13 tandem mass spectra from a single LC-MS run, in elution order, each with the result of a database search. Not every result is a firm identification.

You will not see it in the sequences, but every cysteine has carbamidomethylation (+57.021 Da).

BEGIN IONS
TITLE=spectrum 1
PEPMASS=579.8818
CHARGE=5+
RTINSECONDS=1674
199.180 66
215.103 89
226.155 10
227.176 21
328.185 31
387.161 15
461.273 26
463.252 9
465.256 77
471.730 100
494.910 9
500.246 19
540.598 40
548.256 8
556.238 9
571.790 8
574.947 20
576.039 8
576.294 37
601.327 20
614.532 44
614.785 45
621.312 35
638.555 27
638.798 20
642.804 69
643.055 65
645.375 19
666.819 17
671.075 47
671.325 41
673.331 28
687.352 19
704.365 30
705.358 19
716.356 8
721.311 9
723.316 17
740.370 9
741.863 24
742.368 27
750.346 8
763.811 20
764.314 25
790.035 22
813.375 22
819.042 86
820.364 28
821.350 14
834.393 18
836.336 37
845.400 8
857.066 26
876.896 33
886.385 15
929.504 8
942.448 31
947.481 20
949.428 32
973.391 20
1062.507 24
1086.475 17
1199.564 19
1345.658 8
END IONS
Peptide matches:
1. DVLLSSSSRTDDHHGTEEPKQDTNVK, probability 90%
Identified fragments: b2+ 215.103, b3+ 328.185, y4+ 461.273, y8++ 465.256, y13+++ 494.910, y14+++ 540.598, y5+ 576.294, b12++ 638.798, y12++ 673.331, y13++ 741.863, y13++ isotope 742.368, y21+++ 790.035, y22+++ 819.042, y8+ 929.504, y12+ 1345.658

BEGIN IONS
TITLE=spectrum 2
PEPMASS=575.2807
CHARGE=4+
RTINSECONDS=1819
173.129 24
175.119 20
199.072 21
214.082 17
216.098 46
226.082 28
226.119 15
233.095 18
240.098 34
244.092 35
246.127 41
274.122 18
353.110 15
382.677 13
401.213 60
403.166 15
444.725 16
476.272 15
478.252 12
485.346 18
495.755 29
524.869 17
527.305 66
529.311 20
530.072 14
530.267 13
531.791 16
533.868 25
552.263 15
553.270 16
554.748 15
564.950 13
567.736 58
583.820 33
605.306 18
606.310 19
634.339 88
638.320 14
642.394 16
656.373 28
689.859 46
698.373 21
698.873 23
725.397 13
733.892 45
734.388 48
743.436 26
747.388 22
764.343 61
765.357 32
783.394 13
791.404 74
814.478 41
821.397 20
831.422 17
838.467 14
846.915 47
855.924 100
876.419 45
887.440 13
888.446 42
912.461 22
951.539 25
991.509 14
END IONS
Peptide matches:
1. NEGSSIEDAQTSQHATLKPER, probability 99%
Identified fragments: y1+ 175.119, a2+ 216.098, b2-H2O+ 226.082, b2+ 244.092, y3+ 401.213, y8++ 476.272, y4+ 529.311, y9-NH3++ 531.791, y10++ 583.820, y11++ 634.339, y5+ 642.394, y12-NH3++ 689.859, y12++ 698.373, y12++ isotope 698.873, y13++ 733.892, y13++ isotope 734.388, y6+ 743.436, y14++ 791.404, y7+ 814.478, y15-H2O++ 846.915, y15++ 855.924, y16++ 912.461, y8+ 951.539

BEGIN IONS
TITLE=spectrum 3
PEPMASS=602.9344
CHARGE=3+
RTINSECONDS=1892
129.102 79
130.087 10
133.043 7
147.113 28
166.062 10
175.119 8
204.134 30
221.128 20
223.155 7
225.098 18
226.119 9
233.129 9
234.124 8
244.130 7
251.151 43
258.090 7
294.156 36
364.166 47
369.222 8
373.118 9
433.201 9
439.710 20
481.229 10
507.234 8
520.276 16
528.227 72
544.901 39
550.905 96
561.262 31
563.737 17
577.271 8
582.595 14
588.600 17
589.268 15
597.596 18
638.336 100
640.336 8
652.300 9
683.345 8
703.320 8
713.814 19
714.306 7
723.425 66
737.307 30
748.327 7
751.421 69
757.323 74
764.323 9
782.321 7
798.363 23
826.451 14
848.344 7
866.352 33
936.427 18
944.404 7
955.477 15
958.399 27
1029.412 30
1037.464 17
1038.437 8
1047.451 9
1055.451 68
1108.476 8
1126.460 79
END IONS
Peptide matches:
1. [+43.0058]-IHSGDKPYECNVCGK, probability 99%
Identified fragments: a1+ 129.102, y1-NH3+ 130.087, imm(C(cam)) 133.043, y1+ 147.113, y2+ 204.134, b2+ 294.156, y3+ 364.166, y14+++ 550.905, y9++ 563.737, y5+ 577.271, y12++ 713.814, y6+ 737.307, y13-H2O++ 748.327, y13++ 757.323, y7-H2O+ 848.344, y7+ 866.352, y8+ 1029.412, y9+ 1126.460
Likely also present: PRAGQAGLPCDYTANSK (3+), giving y5+ 520.276, b7+ 638.336, b8+ 751.421, y7+ 798.363, y8+ 958.399, y9+ 1055.451

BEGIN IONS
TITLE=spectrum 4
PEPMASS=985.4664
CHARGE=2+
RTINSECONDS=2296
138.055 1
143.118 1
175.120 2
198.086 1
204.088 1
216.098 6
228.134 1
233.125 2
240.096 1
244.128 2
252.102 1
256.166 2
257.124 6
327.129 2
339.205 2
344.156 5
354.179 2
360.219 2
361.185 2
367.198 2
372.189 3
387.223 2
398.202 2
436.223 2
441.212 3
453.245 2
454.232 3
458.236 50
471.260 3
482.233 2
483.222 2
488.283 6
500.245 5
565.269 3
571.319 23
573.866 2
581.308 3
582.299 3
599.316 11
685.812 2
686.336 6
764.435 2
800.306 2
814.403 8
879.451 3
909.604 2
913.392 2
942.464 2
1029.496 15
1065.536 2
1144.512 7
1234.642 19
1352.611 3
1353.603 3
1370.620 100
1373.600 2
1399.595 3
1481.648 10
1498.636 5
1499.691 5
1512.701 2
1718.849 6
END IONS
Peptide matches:
1. VGVSQQPEDSQQDLPGER via the M+1 peak, probability 90%
Identified fragments: y1+ 175.120, int(SQ-H2O) 198.086, int(SQ) 216.098, int(GVS) 244.128, b3+ 256.166, int(QQ) 257.124, y3-NH3+ 344.156, int(QQP) 354.179, y3+ 361.185, int(GVSQ) 372.189, y4-NH3+ 441.212, b5-H2O+ 453.245, b5-NH3+ 454.232, y4+ 458.236, b5+ 471.260, int(QQPE) 483.222, y5+ 571.319, b6-H2O+ 581.308, b6+ 599.316, y12++ 685.812, y7+ 814.403, y8+ 942.464, y9+ 1029.496, y10+ 1144.512, y12-H2O+ 1352.611, y12-NH3+ 1353.603, y12+ 1370.620, y13-NH3+ 1481.648

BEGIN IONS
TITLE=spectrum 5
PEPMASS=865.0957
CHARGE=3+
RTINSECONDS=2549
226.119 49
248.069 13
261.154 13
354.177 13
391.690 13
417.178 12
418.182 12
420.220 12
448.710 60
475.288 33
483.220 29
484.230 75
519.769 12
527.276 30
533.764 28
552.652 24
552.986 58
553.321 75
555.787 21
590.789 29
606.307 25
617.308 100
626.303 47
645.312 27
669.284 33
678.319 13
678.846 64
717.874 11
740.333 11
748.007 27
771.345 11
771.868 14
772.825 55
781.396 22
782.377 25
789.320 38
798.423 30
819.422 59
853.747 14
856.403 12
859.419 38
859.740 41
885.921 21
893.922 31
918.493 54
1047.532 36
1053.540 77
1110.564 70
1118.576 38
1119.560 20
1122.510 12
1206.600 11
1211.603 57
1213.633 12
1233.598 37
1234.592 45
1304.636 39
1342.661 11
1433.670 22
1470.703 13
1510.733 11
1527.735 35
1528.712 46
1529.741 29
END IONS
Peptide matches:
1. [+43.0058]-RNISMHNAVGGAMTGPGTHQLSSAR, probability 90%
Identified fragments: b6++ 391.690, y4+ 420.220, b7++ 448.710, b8++ 484.230, y10++ 527.276, b9++ 533.764, y11++ 555.787, b11++ 590.789, y12++ 606.307, b12-H2O++ 617.308, b12++ 626.303, b5+ 645.312, y7-NH3+ 781.396, b6+ 782.377, y7+ 798.423, precursor-NH3+++ 859.419, y10+ 1053.540, y11+ 1110.564, b22-NH3++ 1122.510, y12+ 1211.603, b12-H2O+ 1233.598, b12-NH3+ 1234.592, y13+ 1342.661, y15+ 1470.703, y16+ 1527.735

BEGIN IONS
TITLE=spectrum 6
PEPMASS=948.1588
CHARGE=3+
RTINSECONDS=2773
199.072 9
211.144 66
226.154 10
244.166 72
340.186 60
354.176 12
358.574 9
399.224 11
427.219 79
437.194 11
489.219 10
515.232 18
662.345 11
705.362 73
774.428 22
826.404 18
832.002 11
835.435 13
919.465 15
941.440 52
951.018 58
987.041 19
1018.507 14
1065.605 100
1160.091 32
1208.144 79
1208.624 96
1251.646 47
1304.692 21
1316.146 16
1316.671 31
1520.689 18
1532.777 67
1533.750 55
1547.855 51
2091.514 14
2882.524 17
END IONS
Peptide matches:
1. PLESPGGTMAPQQPEGAKPQAQAALAAPK via the M+1 peak, probability 90%
Identified fragments: b2+ 211.144, y2-H2O+ 226.154, y2+ 244.166, b3+ 340.186, int(PQQ) 354.176, a4+ 399.224, b4+ 427.219, int(PGGTMA) 515.232, y16++ 774.428, b10+ 941.440, y19++ 951.018, y11+ 1065.605, y26++ 1251.646, b15+ 1520.689, y16+ 1547.855

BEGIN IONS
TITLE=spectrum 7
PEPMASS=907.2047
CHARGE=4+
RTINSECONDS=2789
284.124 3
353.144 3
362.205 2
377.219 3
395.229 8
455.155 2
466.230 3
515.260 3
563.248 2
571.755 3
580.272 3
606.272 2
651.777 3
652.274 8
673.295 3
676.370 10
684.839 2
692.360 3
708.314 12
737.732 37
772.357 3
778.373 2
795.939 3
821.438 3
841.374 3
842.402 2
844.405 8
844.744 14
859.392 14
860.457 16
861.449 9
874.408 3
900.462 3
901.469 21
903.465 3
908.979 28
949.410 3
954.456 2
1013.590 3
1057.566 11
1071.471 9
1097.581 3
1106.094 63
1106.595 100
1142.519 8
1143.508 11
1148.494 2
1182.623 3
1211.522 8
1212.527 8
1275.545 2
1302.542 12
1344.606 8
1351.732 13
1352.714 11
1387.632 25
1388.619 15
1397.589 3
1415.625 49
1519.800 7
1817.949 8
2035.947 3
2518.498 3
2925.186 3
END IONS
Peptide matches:
1. VSRGDQESPDACLPPTVPEAPAPPQKPLNSQSQK, probability 90%
Identified fragments: int(PDA) 284.124, y3+ 362.205, int(PPTV) 395.229, int(PEAPA) 466.230, b5+ 515.260, b11-NH3++ 563.248, b11++ 571.755, b12++ 651.777, y12++ 676.370, b13++ 708.314, y21+++ 737.732, b7+ 772.357, y15++ 795.939, b8-H2O+ 841.374, b8+ 859.392, y16++ 860.457, y17-NH3++ 900.462, y8+ 901.469, y17++ 908.979, y20++ 1057.566, b10+ 1071.471, y21-NH3++ 1097.581, y21++ 1106.094, y21++ isotope 1106.595, b11+ 1142.519, b12+ 1302.542, y12+ 1351.732, a13+ 1387.632, b13+ 1415.625, b19+ 2035.947

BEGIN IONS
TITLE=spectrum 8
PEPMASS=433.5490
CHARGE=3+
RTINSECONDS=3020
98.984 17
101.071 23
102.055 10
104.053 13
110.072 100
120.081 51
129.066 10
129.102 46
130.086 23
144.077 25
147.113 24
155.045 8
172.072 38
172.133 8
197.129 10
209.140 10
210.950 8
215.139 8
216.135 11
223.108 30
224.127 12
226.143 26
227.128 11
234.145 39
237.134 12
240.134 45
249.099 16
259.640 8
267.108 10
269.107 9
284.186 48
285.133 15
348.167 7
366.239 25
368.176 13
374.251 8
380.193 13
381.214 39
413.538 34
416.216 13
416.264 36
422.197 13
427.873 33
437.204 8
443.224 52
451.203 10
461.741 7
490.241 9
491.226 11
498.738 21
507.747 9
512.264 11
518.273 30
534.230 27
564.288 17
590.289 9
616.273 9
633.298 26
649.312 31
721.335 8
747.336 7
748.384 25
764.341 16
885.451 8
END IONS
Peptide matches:
1. [+43.0058]-QLEHVMHFSK, probability 99%
Identified fragments: imm(Q) 101.071, imm(E) 102.055, imm(M) 104.053, imm(H) 110.072, imm(F) 120.081, y1-H2O+ 129.102, y1-NH3+ 130.086, a1+ 144.077, y1+ 147.113, b1+ 172.072, int(HV-CO) 209.140, y2-H2O+ 216.135, y2+ 234.145, int(HV) 237.134, int(EH-H2O) 249.099, y4++ 259.640, int(EH) 267.108, int(MH) 269.107, int(HF) 285.133, int(HVM) 368.176, int(LEH) 380.193, y3+ 381.214, precursor-NH3+++ 427.873, y7++ 443.224, b7-NH3++ 451.203, y8-H2O++ 498.738, y8++ 507.747, y4+ 518.273, b4-NH3+ 534.230, y9++ 564.288, b5-NH3+ 633.298, y5+ 649.312, y6+ 748.384, b6-NH3+ 764.341

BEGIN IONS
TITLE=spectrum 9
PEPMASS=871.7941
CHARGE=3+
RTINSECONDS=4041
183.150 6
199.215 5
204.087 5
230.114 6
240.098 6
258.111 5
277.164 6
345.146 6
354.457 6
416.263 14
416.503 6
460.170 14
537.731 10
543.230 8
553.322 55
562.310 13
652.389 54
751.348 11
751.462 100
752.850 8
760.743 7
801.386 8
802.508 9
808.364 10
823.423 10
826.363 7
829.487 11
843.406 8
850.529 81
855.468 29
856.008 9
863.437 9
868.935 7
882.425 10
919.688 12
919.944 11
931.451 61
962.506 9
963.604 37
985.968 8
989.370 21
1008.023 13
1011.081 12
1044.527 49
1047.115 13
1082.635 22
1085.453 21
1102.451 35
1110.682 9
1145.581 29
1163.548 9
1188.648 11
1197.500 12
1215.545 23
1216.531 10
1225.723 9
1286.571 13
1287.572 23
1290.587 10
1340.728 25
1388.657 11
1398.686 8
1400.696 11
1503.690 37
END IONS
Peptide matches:
1. TSERLASGEITQDDFLVVVHQIR, probability 99%
Identified fragments: int(TQ) 230.114, y4++ 277.164, y3+ 416.263, int(TQDD) 460.170, y4+ 553.322, y5+ 652.389, y6+ 751.462, y7+ 850.529, b16++ 882.425, b9+ 931.451, y8+ 963.604, b10+ 1044.527, y9+ 1110.682, b11+ 1145.581, y10+ 1225.723, y11+ 1340.728, b13+ 1388.657, b14+ 1503.690

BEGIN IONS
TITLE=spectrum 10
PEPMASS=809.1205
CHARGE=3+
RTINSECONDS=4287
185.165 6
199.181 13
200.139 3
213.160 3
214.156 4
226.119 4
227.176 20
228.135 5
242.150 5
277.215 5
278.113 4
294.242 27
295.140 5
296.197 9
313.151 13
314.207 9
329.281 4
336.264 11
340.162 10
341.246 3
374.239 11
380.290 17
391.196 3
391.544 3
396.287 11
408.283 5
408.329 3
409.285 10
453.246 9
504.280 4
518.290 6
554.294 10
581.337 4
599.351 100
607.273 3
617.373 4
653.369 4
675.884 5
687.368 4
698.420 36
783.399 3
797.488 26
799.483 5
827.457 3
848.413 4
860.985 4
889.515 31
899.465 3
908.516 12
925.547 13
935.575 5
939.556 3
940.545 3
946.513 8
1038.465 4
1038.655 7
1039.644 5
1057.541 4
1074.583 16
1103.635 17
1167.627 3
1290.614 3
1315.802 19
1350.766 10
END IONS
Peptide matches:
1. IIINYSLEQPSQLQVVPQNLK via the M+1 peak, probability 90%
Identified fragments: a2+ 199.181, int(IN-CO) 200.139, int(QL-CO) 214.156, int(QP) 226.119, b2+ 227.176, int(IN) 228.135, int(QL) 242.150, int(NY) 278.113, int(QPS-H2O) 295.140, int(VVP) 296.197, int(QPS) 313.151, int(PQN) 340.162, y3+ 374.239, int(INY) 391.196, int(PQNL) 453.246, int(IINY) 504.280, int(PSQLQ) 554.294, y5+ 599.351, y12++ 675.884, b6-NH3+ 687.368, y6+ 698.420, y7+ 797.488, y15++ 860.985, y8-NH3+ 908.516, y8+ 925.547, b9+ 1074.583, y12+ 1350.766

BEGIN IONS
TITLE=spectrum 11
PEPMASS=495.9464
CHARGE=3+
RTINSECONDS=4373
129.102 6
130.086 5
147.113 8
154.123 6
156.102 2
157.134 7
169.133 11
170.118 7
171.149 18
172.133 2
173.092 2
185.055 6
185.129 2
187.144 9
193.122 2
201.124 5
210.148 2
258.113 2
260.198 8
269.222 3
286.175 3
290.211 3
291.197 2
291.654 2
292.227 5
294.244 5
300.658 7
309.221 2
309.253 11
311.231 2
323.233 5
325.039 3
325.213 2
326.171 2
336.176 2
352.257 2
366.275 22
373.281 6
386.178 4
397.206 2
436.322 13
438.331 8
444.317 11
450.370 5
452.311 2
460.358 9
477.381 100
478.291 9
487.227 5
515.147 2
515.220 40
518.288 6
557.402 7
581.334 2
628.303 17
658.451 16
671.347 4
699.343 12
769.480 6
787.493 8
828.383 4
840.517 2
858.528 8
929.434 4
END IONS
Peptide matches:
1. N[+0.9840]RNELAETLALLK, probability 60%
2. NRN[+0.9840]ELAETLALLK, probability 35%
Identified fragments (best match): y1-H2O+ 129.102, y1-NH3+ 130.086, y1+ 147.113, y3++ 187.144, b4++ 258.113, y2+ 260.198, int(TLA) 286.175, y3+ 373.281, b3+ 386.178, y4+ 444.317, a4+ 487.227, b4+ 515.220, y5+ 557.402, b5+ 628.303, y6+ 658.451, a6+ 671.347, b6+ 699.343, y7-H2O+ 769.480, y7+ 787.493, b7+ 828.383, y8-H2O+ 840.517, y8+ 858.528, b8+ 929.434

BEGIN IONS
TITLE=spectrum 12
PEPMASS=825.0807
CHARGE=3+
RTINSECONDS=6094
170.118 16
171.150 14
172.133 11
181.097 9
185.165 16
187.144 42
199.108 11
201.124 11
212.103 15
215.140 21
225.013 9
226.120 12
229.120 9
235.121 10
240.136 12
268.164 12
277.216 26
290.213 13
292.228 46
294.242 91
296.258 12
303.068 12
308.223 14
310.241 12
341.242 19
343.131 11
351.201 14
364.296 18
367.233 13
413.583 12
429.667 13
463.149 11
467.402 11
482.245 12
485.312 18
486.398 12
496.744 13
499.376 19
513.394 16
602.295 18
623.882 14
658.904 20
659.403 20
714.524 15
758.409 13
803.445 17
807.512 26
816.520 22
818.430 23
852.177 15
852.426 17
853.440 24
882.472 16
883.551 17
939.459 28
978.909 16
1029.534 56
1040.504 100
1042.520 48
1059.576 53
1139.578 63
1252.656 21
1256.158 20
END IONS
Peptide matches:
1. TLDSASAQFAASALVTSEQLMGFK, probability 90%
Identified fragments: a2+ 187.144, b2+ 215.140, y3+ 351.201, y4+ 482.245, y7+ 852.426, y8+ 939.459, y9+ 1040.504, y10+ 1139.578, y11+ 1252.656

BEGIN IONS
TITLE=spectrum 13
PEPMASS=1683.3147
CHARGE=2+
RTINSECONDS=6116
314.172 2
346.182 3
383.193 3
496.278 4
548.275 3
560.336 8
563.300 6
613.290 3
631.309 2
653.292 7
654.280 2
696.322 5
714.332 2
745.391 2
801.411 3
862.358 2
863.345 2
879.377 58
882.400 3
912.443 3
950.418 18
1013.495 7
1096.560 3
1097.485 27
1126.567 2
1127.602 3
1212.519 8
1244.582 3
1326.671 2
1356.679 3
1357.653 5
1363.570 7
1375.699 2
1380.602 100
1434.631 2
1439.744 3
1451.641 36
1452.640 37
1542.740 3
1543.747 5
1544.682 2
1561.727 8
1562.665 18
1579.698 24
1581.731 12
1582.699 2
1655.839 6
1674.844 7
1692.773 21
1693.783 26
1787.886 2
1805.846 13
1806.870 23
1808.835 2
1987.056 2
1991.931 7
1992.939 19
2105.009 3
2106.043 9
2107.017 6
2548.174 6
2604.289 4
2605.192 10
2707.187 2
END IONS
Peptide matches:
1. FSLEALTGPDTELWLIQAPADFAPECFNGR, probability 90%
Identified fragments: int(LEA) 314.172, y3+ 346.182, b5+ 548.275, y5+ 653.292, b8-H2O+ 801.411, y7-NH3+ 862.358, y7+ 879.377, y8+ 950.418, b10-H2O+ 1013.495, y9+ 1097.485, y10+ 1212.519, b13-H2O+ 1356.679, y12-NH3+ 1363.570, y12+ 1380.602, y13-NH3+ 1434.631, y13+ 1451.641, y13+ isotope 1452.640, b14-H2O+ 1542.740, y14-NH3+ 1562.665, y14+ 1579.698, b15-H2O+ 1655.839, y15+ 1692.773, y15+ isotope 1693.783, y16-H2O+ 1787.886, y16+ 1805.846, y17+ 1991.931, y18+ 2105.009

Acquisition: The biological source of the sample is Homo sapiens. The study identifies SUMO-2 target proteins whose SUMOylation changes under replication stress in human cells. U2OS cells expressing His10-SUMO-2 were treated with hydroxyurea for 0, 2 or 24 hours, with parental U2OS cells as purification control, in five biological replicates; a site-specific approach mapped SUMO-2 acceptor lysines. Sample conditions: strain: U2OS; treatment: hydroxyurea; time: 24 h; extract: His10-SUMO-2 conjugate purification (denaturing). enzyme=trypsin. MS2 fragmentation method: HCD.